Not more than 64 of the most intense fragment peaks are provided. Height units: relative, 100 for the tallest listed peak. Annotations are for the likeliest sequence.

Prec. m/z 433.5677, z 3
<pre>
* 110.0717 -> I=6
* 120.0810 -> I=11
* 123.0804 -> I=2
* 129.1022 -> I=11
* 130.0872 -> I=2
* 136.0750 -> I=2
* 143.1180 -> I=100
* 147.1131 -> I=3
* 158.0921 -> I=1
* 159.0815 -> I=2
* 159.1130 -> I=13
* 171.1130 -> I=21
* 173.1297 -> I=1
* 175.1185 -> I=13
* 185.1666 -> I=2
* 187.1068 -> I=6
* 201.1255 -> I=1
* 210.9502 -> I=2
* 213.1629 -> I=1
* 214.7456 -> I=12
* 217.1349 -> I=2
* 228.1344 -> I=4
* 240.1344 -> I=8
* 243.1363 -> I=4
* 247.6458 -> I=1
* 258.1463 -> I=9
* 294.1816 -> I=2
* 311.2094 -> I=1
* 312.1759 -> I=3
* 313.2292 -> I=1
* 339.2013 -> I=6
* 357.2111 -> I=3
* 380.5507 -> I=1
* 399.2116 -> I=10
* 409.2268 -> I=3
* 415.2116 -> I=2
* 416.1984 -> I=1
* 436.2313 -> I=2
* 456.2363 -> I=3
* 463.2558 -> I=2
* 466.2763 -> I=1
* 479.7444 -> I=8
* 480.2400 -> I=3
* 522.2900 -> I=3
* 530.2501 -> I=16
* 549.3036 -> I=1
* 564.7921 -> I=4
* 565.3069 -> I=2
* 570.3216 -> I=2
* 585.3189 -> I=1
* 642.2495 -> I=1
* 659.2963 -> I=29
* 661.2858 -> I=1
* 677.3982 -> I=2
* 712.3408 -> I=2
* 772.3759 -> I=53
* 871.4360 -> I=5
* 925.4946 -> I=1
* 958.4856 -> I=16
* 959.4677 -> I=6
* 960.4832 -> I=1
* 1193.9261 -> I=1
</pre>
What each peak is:
  175.1185 y1 +R
  312.1759 y2 +H
  399.2116 y3 +S
  530.2501 y4 +M
  659.2963 y5 +E
  772.3759 y6 +L
  871.4360 y7 +V
  436.2313 y7^2
  958.4856 y8 +S
  479.7444 y8^2
  564.7921 y10^2 +GI
  171.1130 b2 +GI
  228.1344 b3 +G
  158.0921 y1-NH3
  143.1180 a2
  159.1130 int. SV-CO
  173.1297 int. IS-CO
  187.1068 int. SV
  201.1255 int. IS
  240.1344 int. GIS-H2O
  243.1363 int. LE
  258.1463 int. GIS
  357.2111 int. GISV
  110.0717 immonium H
Plausible peptides:
  GIGISVLEMSHR - 99%
Modifications: none
Calculated mass: 1297.6813 Da
Mass error: +0.0 ppm
Matched intensity: 76%
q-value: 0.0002
Species: Bos taurus
Precursor neutral mass: 1297.681 Da

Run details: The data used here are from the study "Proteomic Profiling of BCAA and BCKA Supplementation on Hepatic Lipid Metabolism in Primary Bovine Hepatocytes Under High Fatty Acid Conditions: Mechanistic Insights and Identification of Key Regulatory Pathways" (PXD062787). The sample was sourced from Bos taurus. The study asks how extra branched-chain amino acids (BCAA) or their keto acids (BCKA) change the proteome and lipid droplet accumulation of primary bovine hepatocytes exposed to physiologically high fatty acid levels. Cells were cultured for 72 h in a serum-free medium mimicking early postpartum plasma (control) or the same medium with 33% extra BCAA or BCKA, with six biological replicates per group, and analysed by label-free quantitative proteomics. The sample: material: primary hepatocytes; treatment: BCAA supplementation (33% extra valine, leucine, isoleucine); medium: serum-free medium mimicking early postpartum plasma with 1 mM fatty acids; time: 72 h. Proteolysis: trypsin. The experiment used Q Exactive as its mass spectrometer.